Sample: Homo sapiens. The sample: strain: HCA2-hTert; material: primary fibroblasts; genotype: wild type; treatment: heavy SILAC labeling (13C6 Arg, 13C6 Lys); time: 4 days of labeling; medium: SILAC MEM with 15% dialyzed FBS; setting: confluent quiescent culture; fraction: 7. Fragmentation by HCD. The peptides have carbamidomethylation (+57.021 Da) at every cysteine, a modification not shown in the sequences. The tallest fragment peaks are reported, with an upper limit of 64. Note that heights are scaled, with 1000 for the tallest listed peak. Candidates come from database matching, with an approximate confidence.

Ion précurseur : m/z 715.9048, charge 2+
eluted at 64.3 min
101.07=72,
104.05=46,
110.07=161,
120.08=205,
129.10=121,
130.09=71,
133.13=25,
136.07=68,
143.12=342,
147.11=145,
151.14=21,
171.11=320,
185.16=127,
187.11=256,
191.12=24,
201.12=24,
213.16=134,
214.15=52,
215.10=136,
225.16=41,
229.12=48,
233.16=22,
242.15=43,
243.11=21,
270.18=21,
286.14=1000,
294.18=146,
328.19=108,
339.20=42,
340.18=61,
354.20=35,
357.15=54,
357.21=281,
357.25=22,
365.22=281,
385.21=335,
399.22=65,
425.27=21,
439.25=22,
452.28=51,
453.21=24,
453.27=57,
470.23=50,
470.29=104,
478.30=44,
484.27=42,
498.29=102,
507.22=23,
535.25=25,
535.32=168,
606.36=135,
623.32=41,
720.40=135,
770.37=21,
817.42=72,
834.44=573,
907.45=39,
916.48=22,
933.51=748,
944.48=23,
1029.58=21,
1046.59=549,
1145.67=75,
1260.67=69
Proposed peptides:
1. GLDVLVNNAGIAFK | 99%
Mods: none; Calculated monoisotopic mass: 1429.7929 Da; Error: +1.5 ppm; Matched intensity: 83%; Backbone bonds with an ion: 12 of 13; Residues whose order the peaks leave open: G1-L2
Peak annotations: F immonium 120.08; y1-H2O 129.10; y1-NH3 130.09; a2 143.12; y1 147.11; b2 171.11; int(VL-CO) 185.16; int(DV-CO) 187.11; int(LD-CO) 201.12; int(VL) 213.16; int(DV) 215.10; int(LD) 229.12; int(AGI) 242.15; int(NAG) 243.11; b3 286.14; y2 294.18; int(LDV) 328.19; int(NNAG) 357.15; a4 357.21; y3 365.22; b4 385.21; a5 470.29; y4 478.30; b5 498.29; y5 535.32; y6 606.36; y7 720.40; y8-NH3 817.42; y8 834.44; y9-NH3 916.48; y9 933.51; y10-NH3 1029.58; y10 1046.59